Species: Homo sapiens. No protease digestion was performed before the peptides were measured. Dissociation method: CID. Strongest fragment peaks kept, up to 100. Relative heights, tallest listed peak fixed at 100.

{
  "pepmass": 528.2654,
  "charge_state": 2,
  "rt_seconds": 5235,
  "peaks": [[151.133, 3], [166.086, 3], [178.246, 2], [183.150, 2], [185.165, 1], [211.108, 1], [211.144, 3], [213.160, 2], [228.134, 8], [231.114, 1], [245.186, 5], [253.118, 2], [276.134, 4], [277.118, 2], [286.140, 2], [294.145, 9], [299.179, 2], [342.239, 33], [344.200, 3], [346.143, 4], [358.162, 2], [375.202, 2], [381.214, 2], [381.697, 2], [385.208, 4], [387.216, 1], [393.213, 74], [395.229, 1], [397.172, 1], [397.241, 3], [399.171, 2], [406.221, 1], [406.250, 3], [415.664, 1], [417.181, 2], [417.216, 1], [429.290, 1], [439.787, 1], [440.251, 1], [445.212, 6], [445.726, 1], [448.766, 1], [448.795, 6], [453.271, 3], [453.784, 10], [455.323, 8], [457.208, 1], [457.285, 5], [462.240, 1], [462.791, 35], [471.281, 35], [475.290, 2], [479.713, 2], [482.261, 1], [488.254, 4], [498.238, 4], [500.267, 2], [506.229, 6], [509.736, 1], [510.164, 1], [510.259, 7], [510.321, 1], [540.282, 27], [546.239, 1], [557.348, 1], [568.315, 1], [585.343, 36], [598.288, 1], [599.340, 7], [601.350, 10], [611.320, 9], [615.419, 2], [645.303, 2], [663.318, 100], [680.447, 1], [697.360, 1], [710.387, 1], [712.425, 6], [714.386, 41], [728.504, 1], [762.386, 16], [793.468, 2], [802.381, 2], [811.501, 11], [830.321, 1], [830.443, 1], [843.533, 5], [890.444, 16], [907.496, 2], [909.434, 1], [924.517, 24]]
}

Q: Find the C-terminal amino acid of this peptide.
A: That is phenylalanine (F).

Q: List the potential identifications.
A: VMDVAFVQF, probability 99%

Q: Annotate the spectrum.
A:
b6	663.318
y3	393.213
y4	540.282
b8	890.444
b7	762.386
y5	611.320
y2	294.145
internal VQ	228.134
b4	445.212
b5-18	498.238
b3	346.143
y2-18	276.134
y1	166.086
internal MDVA	417.181
y2-17	277.118
internal DVA	286.140
y3-18	375.202
b6-18	645.303
y6	710.387
a4	417.216
b2	231.114
Likely co-fragmented peptide: VLMLQEPLL (2+), giving b2 213.160, y2 245.186, y3 342.239, b3 344.200, b4 457.285, y4 471.281, b5 585.343, y5 599.340, y6 712.425, b6 714.386, b8 924.517